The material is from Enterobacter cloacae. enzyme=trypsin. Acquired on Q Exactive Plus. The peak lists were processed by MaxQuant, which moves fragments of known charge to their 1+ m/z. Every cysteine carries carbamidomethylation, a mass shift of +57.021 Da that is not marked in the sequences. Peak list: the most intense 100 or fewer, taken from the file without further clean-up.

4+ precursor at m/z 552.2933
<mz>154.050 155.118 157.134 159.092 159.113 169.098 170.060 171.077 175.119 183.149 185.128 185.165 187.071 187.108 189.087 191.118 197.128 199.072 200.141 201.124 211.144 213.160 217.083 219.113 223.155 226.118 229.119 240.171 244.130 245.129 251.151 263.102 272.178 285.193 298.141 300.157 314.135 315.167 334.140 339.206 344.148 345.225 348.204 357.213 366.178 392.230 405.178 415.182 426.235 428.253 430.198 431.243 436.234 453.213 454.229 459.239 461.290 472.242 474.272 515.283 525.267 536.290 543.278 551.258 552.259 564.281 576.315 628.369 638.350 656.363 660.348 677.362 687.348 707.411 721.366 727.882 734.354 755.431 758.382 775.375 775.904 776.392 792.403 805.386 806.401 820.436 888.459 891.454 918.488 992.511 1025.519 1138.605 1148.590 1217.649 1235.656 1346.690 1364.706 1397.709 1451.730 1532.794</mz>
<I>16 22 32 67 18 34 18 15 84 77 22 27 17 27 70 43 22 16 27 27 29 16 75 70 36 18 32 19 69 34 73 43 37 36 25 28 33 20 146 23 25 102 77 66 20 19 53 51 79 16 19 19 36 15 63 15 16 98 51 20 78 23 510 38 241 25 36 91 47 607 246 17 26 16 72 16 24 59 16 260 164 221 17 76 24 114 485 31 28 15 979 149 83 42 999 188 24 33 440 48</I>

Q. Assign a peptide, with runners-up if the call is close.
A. KDLDAIVSEPLHLDWEGLR - 99%

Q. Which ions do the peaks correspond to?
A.
ion	m/z
int. AI-CO	157.13
immonium W	159.09
int. VS-CO	159.11
int. VS-H2O	169.10
y1	175.12
int. PL-CO	183.15
int. AI	185.13
int. IV-CO	185.17
int. DA	187.07
int. VS	187.11
int. SE-CO	189.09
int. SE-H2O	199.07
int. DL-CO	201.12
int. PL	211.14
int. IV	213.16
int. SE	217.08
int. LH-CO	223.16
b2-H2O	226.12
int. DL	229.12
b2	244.13
int. LH	251.15
int. LDA	300.16
int. SEP	314.14
b3-H2O	339.21
int. DLD	344.15
y3	345.23
int. PLH	348.20
b3	357.21
int. HLD	366.18
int. DLDA	415.18
b4-H2O	454.23
int. PLHL	461.29
b4	472.24
y4	474.27
a5	515.28
b5-H2O	525.27
b5	543.28
int. HLDW	552.26
int. PLHLD	576.32
a6	628.37
b6-H2O	638.35
b6	656.36
y5	660.35
b7	755.43
y6	775.38
y13++	775.90
y7	888.46
y8	1025.52
y9	1138.61
y10-H2O	1217.65
y10	1235.66
y11-H2O	1346.69
y11	1364.71
y12	1451.73
y13-H2O	1532.79

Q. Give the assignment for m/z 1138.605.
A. It is y9 at m/z 1138.605: the last 9 residues (LHLDWEGLR), charge 1+.

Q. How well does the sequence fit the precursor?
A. The m/z should be 552.2930 in theory, so the error is +0.5 ppm.

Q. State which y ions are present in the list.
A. y1, y3, y4, y5, y6, y7, y8, y9, y10, y11, y12 and y13.